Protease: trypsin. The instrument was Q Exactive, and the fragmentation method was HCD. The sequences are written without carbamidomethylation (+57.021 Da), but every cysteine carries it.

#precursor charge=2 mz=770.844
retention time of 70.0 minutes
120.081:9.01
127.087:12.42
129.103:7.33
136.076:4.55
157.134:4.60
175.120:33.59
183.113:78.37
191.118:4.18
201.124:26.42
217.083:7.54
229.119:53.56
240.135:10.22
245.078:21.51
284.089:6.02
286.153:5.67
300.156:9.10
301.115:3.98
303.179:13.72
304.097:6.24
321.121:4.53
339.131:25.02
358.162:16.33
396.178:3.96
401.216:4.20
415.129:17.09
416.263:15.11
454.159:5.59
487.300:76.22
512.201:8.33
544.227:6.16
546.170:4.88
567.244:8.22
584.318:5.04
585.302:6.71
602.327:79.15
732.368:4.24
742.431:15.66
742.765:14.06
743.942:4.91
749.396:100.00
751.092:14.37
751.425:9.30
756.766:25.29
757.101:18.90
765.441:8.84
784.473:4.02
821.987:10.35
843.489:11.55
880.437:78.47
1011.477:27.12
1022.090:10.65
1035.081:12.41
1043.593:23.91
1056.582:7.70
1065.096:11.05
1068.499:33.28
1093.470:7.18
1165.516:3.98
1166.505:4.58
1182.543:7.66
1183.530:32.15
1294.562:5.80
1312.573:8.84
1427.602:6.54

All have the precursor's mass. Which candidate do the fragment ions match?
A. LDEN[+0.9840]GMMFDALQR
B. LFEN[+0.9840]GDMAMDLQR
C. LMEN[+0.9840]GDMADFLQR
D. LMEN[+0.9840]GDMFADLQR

Answer: A

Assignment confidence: 0.99
Ion assignments: y1 = 175.12, y2 = 303.18, y3 = 416.26, y4 = 487.30, y5 = 602.33, y6 = 749.40, y7 = 880.44, y8 = 1011.48, y9 = 1068.50, y10 = 1183.53, y11 = 1312.57, y12 = 1427.60, b2 = 229.12, b3 = 358.16, y2-NH3 = 286.15, y5-H2O = 584.32, y5-NH3 = 585.30, y6-NH3 = 732.37, y10-H2O = 1165.52, y10-NH3 = 1166.51, y11-H2O = 1294.56, b5-H2O = 512.20, a2 = 201.12, int(DE-CO) = 217.08, int(DE) = 245.08, int(DAL) = 300.16, int(N[+0.9840]GM) = 304.10, F immonium = 120.08